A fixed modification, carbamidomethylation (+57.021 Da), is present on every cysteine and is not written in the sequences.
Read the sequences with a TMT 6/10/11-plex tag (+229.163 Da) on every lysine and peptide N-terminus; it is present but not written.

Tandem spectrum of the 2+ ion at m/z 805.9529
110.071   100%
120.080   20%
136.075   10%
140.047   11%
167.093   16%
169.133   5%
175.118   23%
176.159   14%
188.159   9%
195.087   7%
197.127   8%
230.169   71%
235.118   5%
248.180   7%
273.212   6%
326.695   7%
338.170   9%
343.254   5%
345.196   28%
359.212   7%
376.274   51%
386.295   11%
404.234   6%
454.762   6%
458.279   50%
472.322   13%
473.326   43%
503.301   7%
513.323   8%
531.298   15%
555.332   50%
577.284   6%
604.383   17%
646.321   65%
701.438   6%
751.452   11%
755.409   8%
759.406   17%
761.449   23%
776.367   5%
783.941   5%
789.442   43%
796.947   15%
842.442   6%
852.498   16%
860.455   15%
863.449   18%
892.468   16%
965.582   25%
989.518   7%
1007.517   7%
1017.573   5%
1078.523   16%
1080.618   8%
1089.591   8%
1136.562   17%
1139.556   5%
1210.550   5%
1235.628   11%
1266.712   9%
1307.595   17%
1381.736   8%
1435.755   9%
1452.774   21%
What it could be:
* DSVDLTFEVK (0.99)
Modifications: only the fixed ones; Formula: C67[13C]8H121N13[15N]2O23; Share of listed intensity explained: 40%; Backbone bonds with an ion: 8 of 9; Neutral mass: 1609.891 Da; Stretches of unproven order: S2-V3
Labelled peaks:
ion	m/z
y1	376.274
y3	604.383
y4	751.452
y5	852.498
y6	965.582
y7	1080.618
y9	1266.712
b1	345.196
b3	531.298
b4	646.321
b5	759.406
b6	860.455
b7	1007.517
b8	1136.562
b9	1235.628
b6-H2O	842.442
b7-H2O	989.518
a2	404.234
a3	503.301
precursor-H2O++	796.947
imm F	120.080
cleaved tag	230.169

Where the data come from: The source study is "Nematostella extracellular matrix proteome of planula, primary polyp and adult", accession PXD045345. Source species: Nematostella vectensis. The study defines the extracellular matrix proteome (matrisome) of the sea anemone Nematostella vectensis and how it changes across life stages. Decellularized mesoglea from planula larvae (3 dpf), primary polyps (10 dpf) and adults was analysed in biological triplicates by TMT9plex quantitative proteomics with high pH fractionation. Cleaved with trypsin. These spectra were measured on Q Exactive.